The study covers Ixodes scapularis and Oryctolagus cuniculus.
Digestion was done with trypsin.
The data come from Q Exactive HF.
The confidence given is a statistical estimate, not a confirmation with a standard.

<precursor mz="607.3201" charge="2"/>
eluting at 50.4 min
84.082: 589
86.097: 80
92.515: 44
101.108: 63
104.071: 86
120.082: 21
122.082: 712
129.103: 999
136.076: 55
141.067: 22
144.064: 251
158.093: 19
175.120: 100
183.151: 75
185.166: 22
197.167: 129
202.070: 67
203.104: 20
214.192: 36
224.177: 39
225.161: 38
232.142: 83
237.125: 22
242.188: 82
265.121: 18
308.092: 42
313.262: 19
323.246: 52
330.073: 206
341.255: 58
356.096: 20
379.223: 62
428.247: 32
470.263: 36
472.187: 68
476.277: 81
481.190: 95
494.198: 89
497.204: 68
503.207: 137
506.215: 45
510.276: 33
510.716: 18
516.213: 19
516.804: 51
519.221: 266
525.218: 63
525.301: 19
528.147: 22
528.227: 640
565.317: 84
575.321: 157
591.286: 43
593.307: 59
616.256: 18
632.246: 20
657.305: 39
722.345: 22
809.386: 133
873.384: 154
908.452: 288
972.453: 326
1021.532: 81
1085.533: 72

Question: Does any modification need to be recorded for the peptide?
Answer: Reportable modification: yes; oxidation on M6.

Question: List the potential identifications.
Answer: KIVSEM[Oxidation]AYTR
Certainty: confident
Also possible: none

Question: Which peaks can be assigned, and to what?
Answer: 84.08: Imm-K-NH3; 972.45: y8+; 908.45: y8-CH4SO+; 575.32: prec-CH4SO++; 873.38: y7+; 809.39: y7-CH4SO+; 175.12: y1+; 242.19: b2+; 86.10: Imm-L/I; 1085.53: y9+; 101.11: a1+; 593.31: y5-CH4SO+; 341.26: b3+; 136.08: Imm-Y; 323.25: b3-H2O+; 224.18: b2-H2O+; 657.31: y5+; 225.16: b2-NH3+; 214.19: a2+; 510.28: y4+; 158.09: y1-NH3+; 313.26: a3+

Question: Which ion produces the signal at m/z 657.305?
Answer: The ion at m/z 657.305 is y5+, corresponding to the last 5 residues (MAYTR), charge 1+.